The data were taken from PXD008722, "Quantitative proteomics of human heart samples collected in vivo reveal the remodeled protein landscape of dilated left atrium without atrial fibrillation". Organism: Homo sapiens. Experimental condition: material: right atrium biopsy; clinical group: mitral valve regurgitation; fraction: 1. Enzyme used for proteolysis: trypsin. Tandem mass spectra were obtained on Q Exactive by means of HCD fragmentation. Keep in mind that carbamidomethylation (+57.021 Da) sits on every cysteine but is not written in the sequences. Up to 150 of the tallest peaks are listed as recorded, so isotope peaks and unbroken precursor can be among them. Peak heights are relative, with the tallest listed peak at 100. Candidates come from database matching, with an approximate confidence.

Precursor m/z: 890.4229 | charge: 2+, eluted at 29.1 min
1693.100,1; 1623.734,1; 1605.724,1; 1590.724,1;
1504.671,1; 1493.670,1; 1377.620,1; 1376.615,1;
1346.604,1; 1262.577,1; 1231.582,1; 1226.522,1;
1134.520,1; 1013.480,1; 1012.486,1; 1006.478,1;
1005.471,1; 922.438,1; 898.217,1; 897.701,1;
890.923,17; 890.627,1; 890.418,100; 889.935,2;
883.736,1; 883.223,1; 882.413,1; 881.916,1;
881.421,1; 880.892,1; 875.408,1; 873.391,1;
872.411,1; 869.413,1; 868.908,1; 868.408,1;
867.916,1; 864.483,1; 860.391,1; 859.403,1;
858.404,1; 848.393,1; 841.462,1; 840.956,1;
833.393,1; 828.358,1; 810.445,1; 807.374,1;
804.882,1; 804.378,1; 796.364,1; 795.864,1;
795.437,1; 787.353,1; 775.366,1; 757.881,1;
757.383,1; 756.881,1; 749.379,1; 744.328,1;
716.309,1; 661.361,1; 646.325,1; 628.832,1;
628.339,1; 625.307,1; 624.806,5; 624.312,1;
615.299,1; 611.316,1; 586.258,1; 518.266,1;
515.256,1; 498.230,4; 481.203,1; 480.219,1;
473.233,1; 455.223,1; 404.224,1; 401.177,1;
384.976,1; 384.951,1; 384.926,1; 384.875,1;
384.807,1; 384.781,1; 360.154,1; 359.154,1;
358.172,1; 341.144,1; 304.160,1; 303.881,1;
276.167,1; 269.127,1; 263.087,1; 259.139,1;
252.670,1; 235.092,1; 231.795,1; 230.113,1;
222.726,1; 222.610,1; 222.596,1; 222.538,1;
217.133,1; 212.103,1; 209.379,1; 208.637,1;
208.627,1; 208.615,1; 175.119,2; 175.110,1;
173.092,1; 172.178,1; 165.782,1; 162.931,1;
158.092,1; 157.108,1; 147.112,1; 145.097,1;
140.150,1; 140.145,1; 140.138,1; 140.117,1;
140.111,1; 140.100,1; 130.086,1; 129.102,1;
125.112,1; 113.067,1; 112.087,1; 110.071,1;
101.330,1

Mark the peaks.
{"175.119": "y1 +R", "276.167": "y2 +T", "404.224": "y3 +Q", "518.266": "y4 +N", "646.325": "y5 +Q", "858.404": "y7 +PN[Deamidated]", "1005.471": "y8 +F", "624.806": "y10++ +SR", "804.378": "y13++ +PFD", "173.092": "b2 +TA", "775.366": "b7", "922.438": "b8 +F", "1134.520": "b10 +PN[Deamidated]", "1262.577": "b11 +Q", "1376.615": "b12 +N", "1504.671": "b13 +Q", "1605.724": "b14 +T", "157.108": "y1-H2O", "158.092": "y1-NH3", "259.139": "y2-NH3", "744.328": "y6-NH3", "1231.582": "y10-NH3", "1346.604": "y11-NH3", "1493.670": "y12-NH3", "1590.724": "y13-NH3", "795.864": "y13-NH3++", "145.097": "a2", "881.421": "precursor-H2O++", "881.916": "precursor-NH3++", "890.418": "precursor++", "341.144": "int. PN[Deamidated]Q", "360.154": "int. PFD", "112.087": "immonium R-NH3", "625.307": "y10++ iso1", "796.364": "y13-NH3++ iso1", "804.882": "y13++ iso1", "859.403": "y7 iso1", "882.413": "precursor-NH3++ iso1", "890.923": "precursor++ iso1", "1006.478": "y8 iso1", "1377.620": "b12 iso1"}

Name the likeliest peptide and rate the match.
{"TAPFDSRFPN[Deamidated]QNQTR": "probable"}

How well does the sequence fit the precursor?
Calc. m/z 890.4241, error -1.3 ppm.

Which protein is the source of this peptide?
Cytochrome c oxidase subunit 6B1 (COX6B1, P14854), residues 14 to 28.

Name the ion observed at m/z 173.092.
m/z 173.092: b2, the first 2 residues (TA), charge 1+.